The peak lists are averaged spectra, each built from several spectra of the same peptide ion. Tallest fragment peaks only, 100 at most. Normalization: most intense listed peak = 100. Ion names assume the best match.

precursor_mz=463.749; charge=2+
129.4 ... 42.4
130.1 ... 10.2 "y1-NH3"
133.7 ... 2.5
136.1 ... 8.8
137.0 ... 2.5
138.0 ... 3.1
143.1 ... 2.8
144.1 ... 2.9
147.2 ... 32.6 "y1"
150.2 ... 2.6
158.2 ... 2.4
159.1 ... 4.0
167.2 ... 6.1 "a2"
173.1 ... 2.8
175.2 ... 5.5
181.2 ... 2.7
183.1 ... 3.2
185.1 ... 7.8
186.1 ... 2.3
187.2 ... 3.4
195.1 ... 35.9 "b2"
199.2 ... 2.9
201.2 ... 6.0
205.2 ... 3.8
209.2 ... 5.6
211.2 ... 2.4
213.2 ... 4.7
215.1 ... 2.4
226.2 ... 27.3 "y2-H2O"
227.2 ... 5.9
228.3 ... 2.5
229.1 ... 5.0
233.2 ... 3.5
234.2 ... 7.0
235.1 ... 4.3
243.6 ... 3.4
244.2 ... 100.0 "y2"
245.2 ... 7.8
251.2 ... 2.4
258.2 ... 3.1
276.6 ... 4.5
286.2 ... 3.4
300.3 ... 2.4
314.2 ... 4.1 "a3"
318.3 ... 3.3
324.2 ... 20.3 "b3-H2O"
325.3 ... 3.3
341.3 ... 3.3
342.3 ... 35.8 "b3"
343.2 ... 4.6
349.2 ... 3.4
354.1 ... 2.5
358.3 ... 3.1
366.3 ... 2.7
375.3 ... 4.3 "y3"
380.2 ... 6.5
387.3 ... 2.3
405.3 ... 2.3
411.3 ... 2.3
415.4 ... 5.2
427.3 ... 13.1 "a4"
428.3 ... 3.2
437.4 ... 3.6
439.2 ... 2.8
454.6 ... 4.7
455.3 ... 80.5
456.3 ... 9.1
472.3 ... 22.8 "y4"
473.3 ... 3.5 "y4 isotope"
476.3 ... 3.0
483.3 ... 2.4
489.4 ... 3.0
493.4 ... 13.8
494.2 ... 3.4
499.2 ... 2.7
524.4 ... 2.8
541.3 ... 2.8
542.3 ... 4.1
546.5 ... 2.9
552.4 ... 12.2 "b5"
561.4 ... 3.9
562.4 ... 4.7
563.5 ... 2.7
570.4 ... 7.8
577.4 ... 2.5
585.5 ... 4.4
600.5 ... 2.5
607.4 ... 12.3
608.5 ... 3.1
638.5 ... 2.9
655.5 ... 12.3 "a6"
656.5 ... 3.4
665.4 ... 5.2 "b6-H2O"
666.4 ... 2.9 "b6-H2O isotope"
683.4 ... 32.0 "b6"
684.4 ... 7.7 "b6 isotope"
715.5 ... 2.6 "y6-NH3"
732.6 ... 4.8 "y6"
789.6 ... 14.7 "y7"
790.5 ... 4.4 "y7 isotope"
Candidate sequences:
1. HGFLPMPK (secure)
PTMs: none; Molecular formula: C44H67N11O9S; Calculated monoisotopic mass: 925.4844 Da

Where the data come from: The specimen is from Zea mays. Fragmentation | HCD. Fragment masses are of low resolution, good to about 0.5 m/z.